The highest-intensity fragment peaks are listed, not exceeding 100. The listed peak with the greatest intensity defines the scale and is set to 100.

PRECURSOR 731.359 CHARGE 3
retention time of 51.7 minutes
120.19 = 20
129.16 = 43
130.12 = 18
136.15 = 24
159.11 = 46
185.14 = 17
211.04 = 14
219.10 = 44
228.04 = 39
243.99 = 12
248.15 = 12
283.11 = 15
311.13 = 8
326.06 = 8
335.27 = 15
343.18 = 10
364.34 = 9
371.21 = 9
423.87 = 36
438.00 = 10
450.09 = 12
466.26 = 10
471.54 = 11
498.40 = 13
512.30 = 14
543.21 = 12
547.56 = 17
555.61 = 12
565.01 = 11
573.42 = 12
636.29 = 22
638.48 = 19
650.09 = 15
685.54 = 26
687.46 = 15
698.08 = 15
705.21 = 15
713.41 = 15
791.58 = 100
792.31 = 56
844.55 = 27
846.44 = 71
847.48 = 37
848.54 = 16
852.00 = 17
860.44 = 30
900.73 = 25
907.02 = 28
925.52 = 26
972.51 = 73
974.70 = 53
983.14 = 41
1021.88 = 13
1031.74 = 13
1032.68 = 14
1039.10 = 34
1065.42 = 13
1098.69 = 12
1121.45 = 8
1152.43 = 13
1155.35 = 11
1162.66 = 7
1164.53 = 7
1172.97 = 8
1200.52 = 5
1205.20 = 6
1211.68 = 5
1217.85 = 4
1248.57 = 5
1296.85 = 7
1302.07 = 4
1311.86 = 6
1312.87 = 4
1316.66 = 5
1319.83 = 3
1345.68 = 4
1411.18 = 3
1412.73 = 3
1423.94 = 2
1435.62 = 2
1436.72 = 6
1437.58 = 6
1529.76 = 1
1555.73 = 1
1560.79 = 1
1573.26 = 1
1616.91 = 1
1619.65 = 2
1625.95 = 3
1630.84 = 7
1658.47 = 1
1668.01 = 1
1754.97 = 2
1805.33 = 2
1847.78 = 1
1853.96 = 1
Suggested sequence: VQDQTGKENQAFPLWDSTK
Reliability: secure
Matched intensity: 31%
Organism: Mus musculus
Neutral mass: 2191.055 Da
Residues the ladder does not order: V1-Q2, Q4-K7, E8-Q10, A11-F12, P13-L14, T18-K19
Peaks accounted for:
imm. F 120.19
y1-H2O+ 129.16
imm. W 159.11
b2-NH3+ 211.04
b2+ 228.04
y2+ 248.15
b3-NH3+ 326.06
y3+ 335.27
b3+ 343.18
y7++ 423.87
y4+ 450.09
b10++ 565.01
y5+ 636.29
b13-H2O++ 713.41
y7+ 846.44
y7+ iso1 847.48
y16++ 925.52
y17++ 983.14
y12+ 1435.62

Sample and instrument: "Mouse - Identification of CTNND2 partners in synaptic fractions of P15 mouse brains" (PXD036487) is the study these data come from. This one is from Mus musculus. The sample: strain: Swiss; material: brain synaptic membrane fraction; time: postnatal day 15. Peptides were produced with trypsin as the protease. For these measurements the instrument was Orbitrap Fusion and fragmentation was done by HCD. Fragment m/z values are accurate only to about 0.5.